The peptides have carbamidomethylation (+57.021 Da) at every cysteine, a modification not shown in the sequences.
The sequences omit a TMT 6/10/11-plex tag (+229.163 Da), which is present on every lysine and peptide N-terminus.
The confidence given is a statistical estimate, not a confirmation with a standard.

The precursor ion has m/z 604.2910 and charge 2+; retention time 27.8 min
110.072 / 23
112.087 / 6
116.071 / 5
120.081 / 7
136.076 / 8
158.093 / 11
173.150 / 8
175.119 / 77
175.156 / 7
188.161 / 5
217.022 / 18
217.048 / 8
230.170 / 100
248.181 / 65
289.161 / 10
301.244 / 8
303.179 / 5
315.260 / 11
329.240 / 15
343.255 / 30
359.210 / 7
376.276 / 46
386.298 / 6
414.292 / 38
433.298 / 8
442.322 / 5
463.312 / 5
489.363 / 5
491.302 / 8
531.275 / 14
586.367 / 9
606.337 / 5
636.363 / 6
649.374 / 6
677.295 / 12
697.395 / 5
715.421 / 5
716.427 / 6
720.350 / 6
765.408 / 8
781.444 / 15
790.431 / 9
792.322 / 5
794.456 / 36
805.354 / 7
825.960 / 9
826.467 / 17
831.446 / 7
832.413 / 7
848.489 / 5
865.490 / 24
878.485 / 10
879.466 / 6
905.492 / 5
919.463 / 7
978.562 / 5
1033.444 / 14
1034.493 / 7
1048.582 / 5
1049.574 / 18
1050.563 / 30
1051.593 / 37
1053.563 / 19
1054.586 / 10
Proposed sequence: WDCNLDR
Posterior probability: 90%
Could also be: none
Elemental formula: C48[13C]4H79N14[15N]O16S; Explained intensity: 26%; Cleavages seen: 4 of 6; Protein match: P2X purinoceptor 4 (P2rx4, P51577); Protein positions: 259-265; Taxon: Rattus norvegicus
Interpreted peaks:
y1 175.119
y5 677.295
y6 792.322
b2 531.275
b4 805.354
b6 1033.444
y1-NH3 158.093
imm. R-NH3 112.087
tag ion 230.170

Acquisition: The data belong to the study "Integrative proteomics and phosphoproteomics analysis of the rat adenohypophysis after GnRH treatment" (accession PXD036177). The material is from Rattus norvegicus. Conditions of this sample: material: adenohypophysis; multiplexed conditions: negative control and GnRH (gonadorelin) treated. Enzyme used for proteolysis: trypsin. Instrument used: Q Exactive HF. Fragmentation used: HCD.